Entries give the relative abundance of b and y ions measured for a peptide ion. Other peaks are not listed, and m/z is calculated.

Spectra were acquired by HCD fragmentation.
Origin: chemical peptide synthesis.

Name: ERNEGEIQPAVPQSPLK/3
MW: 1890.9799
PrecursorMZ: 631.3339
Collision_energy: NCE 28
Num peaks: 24
147.113 3 y1
335.200 7 y6^2
357.250 5 y3
358.154 7 b6^2
384.734 1 y7^2
414.696 9 b7^2
444.282 4 y4
468.779 40 y9^2
478.725 11 b8^2
527.252 7 b9^2
529.237 3 b4
562.770 5 b10^2
586.258 5 b5
612.304 3 b11^2
669.393 79 y6
715.301 72 b6
768.461 15 y7
828.385 38 b7
839.499 9 y8
936.551 100 y9
956.443 45 b8
1064.610 1 y10
1124.533 5 b10
1223.601 3 b11

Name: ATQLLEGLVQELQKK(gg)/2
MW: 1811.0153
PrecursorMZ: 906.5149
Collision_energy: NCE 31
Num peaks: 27
173.092 4 b2
261.156 40 y1
301.151 73 b3
389.251 63 y2
414.235 84 b4
517.309 26 y3
527.319 32 b5
630.393 31 y4
656.361 22 b6
699.901 6 y11^2
713.383 23 b7
756.443 7 y12^2
759.436 31 y5
820.473 7 y13^2
826.467 28 b8
887.495 55 y6
925.535 16 b9
986.563 67 y7
1053.594 4 b10
1099.647 24 y8
1156.668 100 y9
1182.636 8 b11
1285.711 80 y10
1295.721 3 b12
1398.795 45 y11
1423.779 3 b13
1511.879 16 y12

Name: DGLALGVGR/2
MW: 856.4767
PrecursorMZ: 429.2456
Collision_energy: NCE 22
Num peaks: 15
173.056 6 b2
175.119 1 y1
232.140 9 y2
251.161 2 y5^2
286.140 65 b3
286.679 2 y6^2
331.209 7 y3
343.221 7 y7^2
357.177 46 b4
388.230 100 y4
470.261 11 b5
501.314 70 y5
527.282 2 b6
572.352 84 y6
685.436 2 y7

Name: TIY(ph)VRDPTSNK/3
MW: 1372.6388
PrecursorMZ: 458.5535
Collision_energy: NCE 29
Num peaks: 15
131.081 1 y2^2
147.113 7 y1
215.139 9 b2
261.156 5 y2
331.161 2 y6^2
348.188 5 y3
409.212 3 y7^2
449.235 2 y4
458.169 3 b3
458.746 11 y8^2
546.288 26 y5
580.261 100 y9^2
636.803 21 y10^2
661.315 1 y6
817.416 1 y7

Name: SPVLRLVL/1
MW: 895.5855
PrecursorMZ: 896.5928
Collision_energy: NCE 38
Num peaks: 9
185.092 36 b2
284.160 100 b3
397.245 29 b4
500.355 7 y4
553.346 68 b5
613.440 10 y5
666.430 20 b6
765.498 12 b7
809.561 7 y7

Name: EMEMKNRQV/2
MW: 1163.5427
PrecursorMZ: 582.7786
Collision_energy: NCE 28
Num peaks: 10
388.216 41 y6^2
390.133 39 b3
402.246 29 y3
452.737 29 y7^2
516.289 86 y4
518.257 62 y8^2
524.239 62 b8^2
644.384 86 y5
775.424 100 y6
904.467 66 y7

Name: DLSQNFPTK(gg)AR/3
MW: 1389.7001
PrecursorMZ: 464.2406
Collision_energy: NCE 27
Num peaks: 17
175.119 4 y1
229.118 16 b2
246.156 6 y2
316.150 2 b3
343.701 22 y5^2
417.235 5 y6^2
474.257 2 y7^2
488.294 8 y3
538.286 2 y8^2
558.252 7 b5
573.283 4 b9^2
581.802 13 y9^2
589.342 14 y4
686.394 100 y5
705.320 2 b6
833.463 13 y6
947.506 25 y7

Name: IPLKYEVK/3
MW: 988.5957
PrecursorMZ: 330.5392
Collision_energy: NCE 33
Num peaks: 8
147.113 97 y1
211.144 37 b2
246.181 100 y2
375.224 24 y3
390.237 14 y6^2
538.287 97 y4
666.382 83 y5
779.466 52 y6